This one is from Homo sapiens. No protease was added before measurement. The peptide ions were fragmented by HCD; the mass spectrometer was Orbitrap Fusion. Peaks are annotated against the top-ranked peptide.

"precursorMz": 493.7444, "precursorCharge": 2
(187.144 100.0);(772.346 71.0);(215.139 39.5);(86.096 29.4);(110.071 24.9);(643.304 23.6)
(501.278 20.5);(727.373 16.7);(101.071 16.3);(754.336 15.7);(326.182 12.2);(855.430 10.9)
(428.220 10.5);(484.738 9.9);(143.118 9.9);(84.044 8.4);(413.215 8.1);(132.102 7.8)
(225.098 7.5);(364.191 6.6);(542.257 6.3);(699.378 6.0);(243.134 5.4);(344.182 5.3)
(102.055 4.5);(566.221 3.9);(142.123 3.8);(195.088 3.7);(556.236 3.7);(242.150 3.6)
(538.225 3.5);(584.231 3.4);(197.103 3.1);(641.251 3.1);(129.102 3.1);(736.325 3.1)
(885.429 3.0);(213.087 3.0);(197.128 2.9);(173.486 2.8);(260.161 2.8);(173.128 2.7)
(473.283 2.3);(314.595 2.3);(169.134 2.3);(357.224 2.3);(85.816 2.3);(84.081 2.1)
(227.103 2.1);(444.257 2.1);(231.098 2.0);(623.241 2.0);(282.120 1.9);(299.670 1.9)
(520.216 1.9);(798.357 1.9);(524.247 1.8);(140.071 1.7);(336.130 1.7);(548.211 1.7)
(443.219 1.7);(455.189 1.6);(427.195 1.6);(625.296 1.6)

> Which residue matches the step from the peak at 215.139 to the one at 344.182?
The interval measures 129.043 and matches glutamate (E), residue mass 129.043.

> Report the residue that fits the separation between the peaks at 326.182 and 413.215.
Peak-to-peak difference 87.033; matches serine (S), residue mass 87.032.

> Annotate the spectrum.
y1 +L	132.102
y3 +HG	326.182
y4 +S	413.215
y5 +E	542.257
y6 +T	643.304
y7 +E	772.346
y8 +L	885.429
y8++	443.219
b2 +TL	215.139
b3 +E	344.182
b7	798.357
y5-H2O	524.247
y6-H2O	625.296
y7-H2O	754.336
b2-H2O	197.128
a2	187.144
prec-H2O++	484.738
int. HG	195.088
int. SH-CO	197.103
int. ET-H2O	213.087
int. SH	225.098
int. ET	231.098
int. LE	243.134
int. SHG	282.120
int. TESH	455.189
E-H2O immonium	84.044
L/I immonium	86.096
E immonium	102.055
H immonium	110.071

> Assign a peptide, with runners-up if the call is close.
1. TLETESHGL, very strong, 99%

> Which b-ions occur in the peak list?
b2, b3 and b7.

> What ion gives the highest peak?
Identity of m/z 187.144: a2 - the first 2 residues (TL), charge 1+, minus CO.

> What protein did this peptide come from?
Signal-induced proliferation-associated 1-like protein 1 (SIPA1L1, O43166), residues 1376 to 1384.

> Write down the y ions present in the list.
y1, y3, y4, y5, y6, y7 and y8.